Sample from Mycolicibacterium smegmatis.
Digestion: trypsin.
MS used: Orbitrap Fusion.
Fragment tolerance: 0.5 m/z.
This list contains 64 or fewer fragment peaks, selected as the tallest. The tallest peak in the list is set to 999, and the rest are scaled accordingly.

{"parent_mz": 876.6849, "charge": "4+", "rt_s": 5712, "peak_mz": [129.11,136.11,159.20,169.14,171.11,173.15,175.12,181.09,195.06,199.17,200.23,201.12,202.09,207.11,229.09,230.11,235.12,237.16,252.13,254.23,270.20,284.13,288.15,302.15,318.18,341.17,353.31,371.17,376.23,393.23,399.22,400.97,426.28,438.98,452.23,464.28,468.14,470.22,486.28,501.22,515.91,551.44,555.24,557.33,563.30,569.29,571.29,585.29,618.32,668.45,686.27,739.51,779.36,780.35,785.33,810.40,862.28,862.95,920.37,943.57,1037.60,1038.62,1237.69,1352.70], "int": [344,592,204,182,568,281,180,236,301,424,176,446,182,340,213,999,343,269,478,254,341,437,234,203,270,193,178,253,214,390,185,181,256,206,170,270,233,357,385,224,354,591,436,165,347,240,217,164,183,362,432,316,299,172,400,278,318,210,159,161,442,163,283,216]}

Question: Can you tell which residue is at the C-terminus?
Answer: The residue is lysine (K).

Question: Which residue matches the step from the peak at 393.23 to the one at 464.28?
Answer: The residue matching the gap of 71.05 is alanine (A), residue mass 71.04.

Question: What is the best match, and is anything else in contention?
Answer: {"TQYAVTDPATAEVVATYPTATDAEVQAAIEAAHK": "near certain"}

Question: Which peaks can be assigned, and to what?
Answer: 129.11: y1-H2O | 136.11: Y immonium | 230.11: b2 | 284.13: y2 | 376.23: b3-NH3 | 393.23: b3 | 426.28: y4 | 464.28: b4 | 555.24: y5 | 563.30: b5 | 668.45: y6 | 739.51: y7 | 779.36: b7 | 780.35: b7 iso1 | 810.40: y8 | 862.28: y17 2+ | 943.57: y18 2+ | 1037.60: y10 | 1038.62: y10 iso1 | 1237.69: y12 | 1352.70: y13